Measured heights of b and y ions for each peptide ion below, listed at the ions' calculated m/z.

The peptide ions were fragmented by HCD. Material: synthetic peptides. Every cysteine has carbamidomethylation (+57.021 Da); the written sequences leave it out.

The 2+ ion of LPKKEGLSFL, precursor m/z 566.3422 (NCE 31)
132.10 = 11 y1
211.14 = 7 b2
279.17 = 14 y2
339.24 = 3 b3
366.20 = 2 y3
427.26 = 4 b8^2+
461.27 = 10 y8^2+
500.79 = 25 b9^2+
509.80 = 100 y9^2+
596.38 = 2 b5
653.40 = 6 b6
766.48 = 7 b7
793.45 = 7 y7
853.51 = 9 b8
921.54 = 13 y8
1000.58 = 6 b9
1018.59 = 14 y9

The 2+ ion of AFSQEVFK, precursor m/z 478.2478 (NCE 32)
147.11 = 13 y1
219.11 = 22 b2
294.18 = 30 y2
306.14 = 2 b3
393.25 = 14 y3
442.73 = 5 y7^2+
522.29 = 16 y4
650.35 = 13 y5
737.38 = 100 y6
884.45 = 8 y7

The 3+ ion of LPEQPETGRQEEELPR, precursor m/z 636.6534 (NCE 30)
175.12 = 1 y1
211.14 = 6 b2
272.17 = 2 y2
322.17 = 1 y5^2+
340.19 = 4 b3
385.26 = 4 y3
468.25 = 5 b4
514.30 = 3 y4
557.29 = 3 y9^2+
607.81 = 9 y10^2+
643.34 = 2 y5
672.33 = 4 y11^2+
720.86 = 100 y12^2+
784.89 = 28 y13^2+
849.41 = 36 y14^2+
897.93 = 19 y15^2+